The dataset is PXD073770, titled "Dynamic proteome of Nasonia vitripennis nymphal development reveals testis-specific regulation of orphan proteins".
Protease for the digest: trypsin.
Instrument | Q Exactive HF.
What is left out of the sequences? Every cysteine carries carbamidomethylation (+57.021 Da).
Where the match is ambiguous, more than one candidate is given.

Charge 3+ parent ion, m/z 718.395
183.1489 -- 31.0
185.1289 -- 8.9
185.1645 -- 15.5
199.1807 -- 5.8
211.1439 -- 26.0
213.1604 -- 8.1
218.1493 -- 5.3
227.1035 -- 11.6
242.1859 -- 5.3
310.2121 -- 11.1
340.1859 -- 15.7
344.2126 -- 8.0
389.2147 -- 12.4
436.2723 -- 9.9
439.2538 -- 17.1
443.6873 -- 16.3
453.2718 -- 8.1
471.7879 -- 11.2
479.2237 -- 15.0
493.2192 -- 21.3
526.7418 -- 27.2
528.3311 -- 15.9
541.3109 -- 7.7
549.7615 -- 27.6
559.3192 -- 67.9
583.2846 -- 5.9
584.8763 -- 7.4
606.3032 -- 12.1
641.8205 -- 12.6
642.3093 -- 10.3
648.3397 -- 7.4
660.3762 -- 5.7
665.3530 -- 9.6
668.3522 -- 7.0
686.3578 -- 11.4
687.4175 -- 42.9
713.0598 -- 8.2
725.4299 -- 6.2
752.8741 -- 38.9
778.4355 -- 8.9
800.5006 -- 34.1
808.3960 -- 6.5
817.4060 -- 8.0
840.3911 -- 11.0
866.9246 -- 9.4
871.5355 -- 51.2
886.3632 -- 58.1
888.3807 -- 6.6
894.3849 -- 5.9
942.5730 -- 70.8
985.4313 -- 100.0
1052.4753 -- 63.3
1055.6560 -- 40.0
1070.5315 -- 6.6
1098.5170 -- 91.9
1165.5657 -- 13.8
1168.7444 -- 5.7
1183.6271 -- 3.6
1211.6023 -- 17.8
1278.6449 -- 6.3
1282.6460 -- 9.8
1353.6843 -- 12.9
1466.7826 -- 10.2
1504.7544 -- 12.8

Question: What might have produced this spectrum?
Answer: ANNRADEDVIIAALKGLGNAK (confident, 99%)

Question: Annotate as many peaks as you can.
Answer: 218.1493 is y2 | 389.2147 is y4 | 559.3192 is y6 | 687.4175 is y7 | 344.2126 is y7++ | 800.5006 is y8 | 871.5355 is y9 | 436.2723 is y9++ | 942.5730 is y10 | 471.7879 is y10++ | 1055.6560 is y11 | 528.3311 is y11++ | 1168.7444 is y12 | 584.8763 is y12++ | 886.3632 is b8 | 443.6873 is b8++ | 985.4313 is b9 | 493.2192 is b9++ | 1098.5170 is b10 | 549.7615 is b10++ | 1211.6023 is b11 | 606.3032 is b11++ | 1282.6460 is b12 | 641.8205 is b12++ | 1353.6843 is b13 | 185.1289 is int. IA | 242.1859 is int. LK
Probable co-eluting peptide: IVPIVEPEILPDGDHDLQR [z=3] - 213.1604 is b2 | 310.2121 is b3 | 668.3522 is y5 | 840.3911 is y7 | 1052.4753 is y9 | 1165.5657 is y10 | 1278.6449 is y11